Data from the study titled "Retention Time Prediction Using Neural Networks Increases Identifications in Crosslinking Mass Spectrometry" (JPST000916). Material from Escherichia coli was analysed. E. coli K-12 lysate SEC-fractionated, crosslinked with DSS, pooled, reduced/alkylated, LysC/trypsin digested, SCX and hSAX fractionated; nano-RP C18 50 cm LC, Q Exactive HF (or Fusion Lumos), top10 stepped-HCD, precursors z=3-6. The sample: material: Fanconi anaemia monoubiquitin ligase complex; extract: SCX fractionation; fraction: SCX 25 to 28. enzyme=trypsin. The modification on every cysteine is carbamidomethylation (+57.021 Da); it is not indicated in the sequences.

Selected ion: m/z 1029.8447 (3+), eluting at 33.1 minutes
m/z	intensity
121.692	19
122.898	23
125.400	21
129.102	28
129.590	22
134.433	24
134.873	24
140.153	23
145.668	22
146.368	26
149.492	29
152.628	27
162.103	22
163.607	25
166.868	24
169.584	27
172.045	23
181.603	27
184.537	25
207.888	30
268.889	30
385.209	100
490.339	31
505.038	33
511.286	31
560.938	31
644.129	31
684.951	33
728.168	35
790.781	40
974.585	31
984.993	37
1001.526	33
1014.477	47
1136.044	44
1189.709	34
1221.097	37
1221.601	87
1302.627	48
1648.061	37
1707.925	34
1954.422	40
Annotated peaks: y20(2+) 1136.044, y22(2+) 1221.097, y23(2+) 1302.627, b4 385.209, b12 1221.601, y1-18 129.102
Shortlist:
#1 LGVDVYAVSTDTHFTHKAWHSSSETIAK, uncertain